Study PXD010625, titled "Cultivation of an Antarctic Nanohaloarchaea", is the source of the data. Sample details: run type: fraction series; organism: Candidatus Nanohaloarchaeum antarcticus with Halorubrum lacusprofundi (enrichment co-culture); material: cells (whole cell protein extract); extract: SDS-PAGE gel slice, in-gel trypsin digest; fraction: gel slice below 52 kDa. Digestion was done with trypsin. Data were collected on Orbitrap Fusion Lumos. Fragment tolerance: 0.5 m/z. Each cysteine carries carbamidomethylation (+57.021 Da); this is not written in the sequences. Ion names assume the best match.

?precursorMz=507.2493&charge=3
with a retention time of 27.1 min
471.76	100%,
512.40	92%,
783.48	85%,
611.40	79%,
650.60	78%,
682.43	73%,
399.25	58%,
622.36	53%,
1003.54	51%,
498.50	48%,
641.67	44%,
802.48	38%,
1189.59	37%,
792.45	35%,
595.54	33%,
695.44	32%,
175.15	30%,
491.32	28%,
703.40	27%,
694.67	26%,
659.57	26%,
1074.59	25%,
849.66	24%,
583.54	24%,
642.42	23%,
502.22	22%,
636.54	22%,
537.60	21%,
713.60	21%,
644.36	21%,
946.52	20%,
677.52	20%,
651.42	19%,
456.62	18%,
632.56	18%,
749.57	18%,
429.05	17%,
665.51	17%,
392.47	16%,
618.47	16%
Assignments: 175.15 is y_1; 392.47 is y_7(2+); 399.25 is y_3; 502.22 is y_9(2+); 512.40 is y_4; 537.60 is y_10(2+); 595.54 is y_11(2+); 611.40 is y_5; 659.57 is y_12(2+); 682.43 is y_6; 694.67 is y_13(2+); 783.48 is y_7; 946.52 is y_8; 1003.54 is y_9; 1074.59 is y_10; 1189.59 is y_11
Possible sequences:
1) MAQDAGYTAVISHR - 99%
Precursor neutral mass: 1518.726 Da
Residues the ladder does not order: S12-H13